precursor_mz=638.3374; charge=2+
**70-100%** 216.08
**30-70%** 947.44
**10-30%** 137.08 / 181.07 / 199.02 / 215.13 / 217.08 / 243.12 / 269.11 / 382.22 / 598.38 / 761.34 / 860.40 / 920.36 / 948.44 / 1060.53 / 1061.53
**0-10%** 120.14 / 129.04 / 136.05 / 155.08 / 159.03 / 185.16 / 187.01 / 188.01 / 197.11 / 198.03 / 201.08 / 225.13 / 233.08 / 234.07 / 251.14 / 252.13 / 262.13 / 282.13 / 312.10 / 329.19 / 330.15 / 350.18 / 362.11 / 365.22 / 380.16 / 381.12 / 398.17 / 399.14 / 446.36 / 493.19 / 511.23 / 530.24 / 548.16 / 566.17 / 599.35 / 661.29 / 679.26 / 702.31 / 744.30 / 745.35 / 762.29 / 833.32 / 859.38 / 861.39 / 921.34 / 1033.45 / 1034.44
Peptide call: SQISVYSELNK(+8.01) (very strong)
Molecular formula: C49[13C]6H90N12[15N]2O20 | Precursor error: +0.4 ppm | Share of listed intensity explained: 62% | Backbone bonds with an ion: 9 of 10 | Protein's organism: Homo sapiens | Stretches of unproven order: S1-Q2
Marked peaks: imm Y at 136.05, y1-H2O at 137.08, y1 at 155.08, a2 at 188.01, b2-NH3 at 199.02, b2 at 216.08, y2-H2O at 251.14, y2 at 269.11, b3-NH3 at 312.10, b3 at 329.19, y3-NH3 at 365.22, y3 at 382.22, b4-H2O at 398.17, y4-H2O at 493.19, y4 at 511.23, y5 at 598.38, y5+i at 599.35, b6-NH3 at 661.29, y6-NH3 at 744.30, y6 at 761.34, y6+i at 762.29, y7 at 860.40, y7+i at 861.39, y8 at 947.44, y8+i at 948.44, y9 at 1060.53, y9+i at 1061.53

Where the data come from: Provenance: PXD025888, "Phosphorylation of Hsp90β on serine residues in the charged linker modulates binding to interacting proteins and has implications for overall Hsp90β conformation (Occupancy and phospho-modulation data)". Taxon: Homo sapiens. Measured on Orbitrap Fusion. Low-resolution MS/MS; allow 0.5 m/z on fragment masses.